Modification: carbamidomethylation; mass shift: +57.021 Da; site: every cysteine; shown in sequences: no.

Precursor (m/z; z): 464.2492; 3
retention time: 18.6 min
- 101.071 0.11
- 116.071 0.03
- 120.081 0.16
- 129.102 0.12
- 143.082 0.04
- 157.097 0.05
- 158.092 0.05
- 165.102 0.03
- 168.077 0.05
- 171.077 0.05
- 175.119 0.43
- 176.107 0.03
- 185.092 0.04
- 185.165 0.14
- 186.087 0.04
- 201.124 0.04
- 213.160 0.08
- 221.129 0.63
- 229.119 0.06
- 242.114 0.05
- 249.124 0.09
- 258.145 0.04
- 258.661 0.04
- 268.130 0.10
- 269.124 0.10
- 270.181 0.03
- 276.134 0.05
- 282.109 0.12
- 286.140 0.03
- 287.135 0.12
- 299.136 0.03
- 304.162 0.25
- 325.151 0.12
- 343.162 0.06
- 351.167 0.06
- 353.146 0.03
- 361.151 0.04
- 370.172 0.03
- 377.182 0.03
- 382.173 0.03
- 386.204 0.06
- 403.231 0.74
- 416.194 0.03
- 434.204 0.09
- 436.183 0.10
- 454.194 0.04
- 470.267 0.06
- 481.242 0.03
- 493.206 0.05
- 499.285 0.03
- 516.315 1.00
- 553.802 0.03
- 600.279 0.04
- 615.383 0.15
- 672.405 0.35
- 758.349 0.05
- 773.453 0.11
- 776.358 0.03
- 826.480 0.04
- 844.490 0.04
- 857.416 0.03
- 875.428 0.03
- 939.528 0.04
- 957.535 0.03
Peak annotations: 101.071 is Q immonium | 120.081 is F immonium | 129.102 is internal GV-CO | 143.082 is internal GP(+15.99)-CO | 157.097 is internal GV | 158.092 is y1-NH3 | 171.077 is internal GP(+15.99) | 175.119 is y1 | 185.092 is internal P(+15.99)A | 185.165 is internal VI-CO | 186.087 is internal QG | 201.124 is internal VE-CO | 213.160 is internal VI | 221.129 is a2 | 229.119 is internal VE | 242.114 is internal GP(+15.99)A | 249.124 is b2 | 258.145 is internal TGV | 258.661 is y4^2 | 268.130 is internal P(+15.99)AT-H2O | 270.181 is internal GVI | 276.134 is internal FQ | 286.140 is internal P(+15.99)AT | 287.135 is y2-NH3 | 299.136 is internal QGP(+15.99) | 304.162 is y2 | 343.162 is internal GP(+15.99)AT | 370.172 is internal QGP(+15.99)A | 377.182 is b3 | 386.204 is y3-NH3 | 403.231 is y3 | 416.194 is b4-H2O | 434.204 is b4 | 470.267 is y9-H2O^2 | 499.285 is y4-NH3 | 516.315 is y4 | 600.279 is b6-H2O | 615.383 is y5 | 672.405 is y6 | 758.349 is b8-H2O | 773.453 is y7 | 776.358 is b8 | 826.480 is y8-H2O | 844.490 is y8 | 857.416 is b9-H2O | 875.428 is b9 | 939.528 is y9-H2O | 957.535 is y9
First choice: TFQGP(+15.99)ATGVIVER
Probability correct: 90%
Intensity explained: 87% | Cleavages seen: 11 of 12 | Protein: Ribulose bisphosphate carboxylase large chain (rbcL, Q9TK52) | Residues: 151-163

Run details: The sample was obtained from Phaeodactylum tricornutum CCAP 1055/1. Sample conditions: strain: CCAP 1055/1; material: cells, soluble lysate fraction; extract: anti-Rubisco co-immunoprecipitation. Cleavage enzyme: trypsin. Which instrument and fragmentation? Q Exactive and HCD.